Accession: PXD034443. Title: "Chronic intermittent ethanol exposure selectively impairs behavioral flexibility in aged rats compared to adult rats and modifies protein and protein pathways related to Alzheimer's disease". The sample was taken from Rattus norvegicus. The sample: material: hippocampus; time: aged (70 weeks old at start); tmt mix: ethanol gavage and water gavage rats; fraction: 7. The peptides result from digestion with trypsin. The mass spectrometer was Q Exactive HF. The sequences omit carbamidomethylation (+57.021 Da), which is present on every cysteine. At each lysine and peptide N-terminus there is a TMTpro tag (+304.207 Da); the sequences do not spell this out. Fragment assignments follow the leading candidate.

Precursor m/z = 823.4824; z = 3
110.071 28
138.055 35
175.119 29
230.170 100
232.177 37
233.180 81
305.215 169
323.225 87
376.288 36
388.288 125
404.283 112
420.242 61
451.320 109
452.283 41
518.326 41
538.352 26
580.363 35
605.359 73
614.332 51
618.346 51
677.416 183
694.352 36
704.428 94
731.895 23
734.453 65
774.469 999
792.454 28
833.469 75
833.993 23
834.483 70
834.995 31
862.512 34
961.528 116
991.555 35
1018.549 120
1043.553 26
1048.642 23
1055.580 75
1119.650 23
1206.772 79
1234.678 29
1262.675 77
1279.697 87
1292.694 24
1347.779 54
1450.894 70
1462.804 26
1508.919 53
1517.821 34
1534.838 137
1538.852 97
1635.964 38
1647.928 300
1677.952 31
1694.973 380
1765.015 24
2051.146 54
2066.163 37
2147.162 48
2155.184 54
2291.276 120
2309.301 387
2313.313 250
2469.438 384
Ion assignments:
451.32: y1 +K
580.36: y2 +E
677.42: y3 +P
774.47: y4 +P
1206.77: y5 +K
1450.89: y7 +PF
1635.96: y9 +QG
1765.02: y10 +E
404.28: b1 +V
518.33: b2 +N
605.36: b3 +S
704.43: b4 +V
833.47: b5 +E
961.53: b6 +Q
1018.55: b7 +G
1262.68: b9 +PF
1694.97: b10 +K
1677.95: b10-NH3
376.29: a1
1234.68: a9
734.45: int GPFK
305.22: tag ion
Putative peptide: VNSVEQGPFKPPEK
Confidence in the match: secure
Modifications: only the fixed ones | Chemical formula: C94[13C]21H185N21[15N]6O31 | Theoretical neutral mass: 2467.4256 Da | Precursor error: -0.1 ppm | Matched intensity: 47% | Backbone bonds with an ion: 12 of 13 | Order taken from the database: P8-F9